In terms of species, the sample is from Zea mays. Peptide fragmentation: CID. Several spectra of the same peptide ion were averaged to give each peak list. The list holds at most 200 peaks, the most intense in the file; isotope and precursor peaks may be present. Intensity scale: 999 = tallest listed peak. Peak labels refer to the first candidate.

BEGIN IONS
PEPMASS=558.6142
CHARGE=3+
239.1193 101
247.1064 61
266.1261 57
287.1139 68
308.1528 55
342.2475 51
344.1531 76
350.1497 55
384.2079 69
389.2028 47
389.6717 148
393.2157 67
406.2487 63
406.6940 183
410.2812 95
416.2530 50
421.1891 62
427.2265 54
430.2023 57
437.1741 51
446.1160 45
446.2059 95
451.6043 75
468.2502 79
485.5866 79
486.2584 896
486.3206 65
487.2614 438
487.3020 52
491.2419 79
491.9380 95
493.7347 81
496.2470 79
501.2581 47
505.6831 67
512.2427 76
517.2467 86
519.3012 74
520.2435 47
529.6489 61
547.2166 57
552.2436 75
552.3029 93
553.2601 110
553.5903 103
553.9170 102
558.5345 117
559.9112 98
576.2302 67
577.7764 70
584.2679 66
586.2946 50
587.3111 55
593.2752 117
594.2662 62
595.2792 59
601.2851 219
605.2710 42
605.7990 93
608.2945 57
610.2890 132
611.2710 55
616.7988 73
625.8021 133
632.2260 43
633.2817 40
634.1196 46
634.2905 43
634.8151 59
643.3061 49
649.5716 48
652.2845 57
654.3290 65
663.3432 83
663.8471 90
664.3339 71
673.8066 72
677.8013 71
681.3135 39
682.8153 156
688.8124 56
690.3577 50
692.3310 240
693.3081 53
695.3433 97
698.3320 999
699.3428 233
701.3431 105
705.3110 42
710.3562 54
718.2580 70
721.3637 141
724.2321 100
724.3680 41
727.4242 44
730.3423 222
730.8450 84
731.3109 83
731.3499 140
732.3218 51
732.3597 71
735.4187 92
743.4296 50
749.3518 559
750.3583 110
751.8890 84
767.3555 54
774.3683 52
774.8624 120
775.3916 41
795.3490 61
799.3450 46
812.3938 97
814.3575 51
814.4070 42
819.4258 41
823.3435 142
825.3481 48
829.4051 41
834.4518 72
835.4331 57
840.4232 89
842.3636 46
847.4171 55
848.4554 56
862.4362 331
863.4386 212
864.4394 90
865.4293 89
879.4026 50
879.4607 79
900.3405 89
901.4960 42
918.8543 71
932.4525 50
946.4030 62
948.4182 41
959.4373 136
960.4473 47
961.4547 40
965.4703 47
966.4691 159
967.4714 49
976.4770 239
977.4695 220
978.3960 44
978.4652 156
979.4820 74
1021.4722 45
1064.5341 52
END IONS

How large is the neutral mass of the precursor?
From (m/z − 1.00728) × 3 we get 1672.821 Da.

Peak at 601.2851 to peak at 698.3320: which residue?
That is a gap of 97.0469, so it matches proline (P) (residue mass 97.0528).

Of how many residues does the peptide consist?
14 residues in total.

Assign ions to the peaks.
389.20: y3 +VDR, 486.26: y4 +P, 601.29: y5 +D, 698.33: y6 +P, 406.69: y7++ +N, 430.20: b3 +KDW, 692.33: b5 +YV, 749.35: b6 +G, 862.44: b7 +L, 976.48: b8 +N, 643.31: b11++ +PDP, 468.25: y4-H2O, 584.27: y5-NH3, 681.31: y6-NH3, 795.35: y7-NH3, 1064.53: y10-NH3, 576.23: b4-NH3, 959.44: b8-NH3, 664.33: a5, 721.36: a6, 834.45: a7, 350.15: int. WY, 487.26: y4 iso1, 699.34: y6 iso1, 750.36: b6 iso1, 863.44: b7 iso1, 864.44: b7 iso2, 865.43: b7 iso3, 960.45: b8-NH3 iso1, 961.45: b8-NH3 iso2, 977.47: b8 iso1, 978.47: b8 iso2, 979.48: b8 iso3

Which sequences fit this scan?
KDWYVGLNPDPVDR (99%)

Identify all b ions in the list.
b3, b5, b6, b7, b8 and b11.

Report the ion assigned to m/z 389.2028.
Assignment for m/z 389.2028: y3, i.e. the last 3 residues (VDR), charge 1+.

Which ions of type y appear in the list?
y3, y4, y5, y6 and y7.

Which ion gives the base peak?
mz=698.3320; ion=y6; description=the last 6 residues (PDPVDR), charge 1+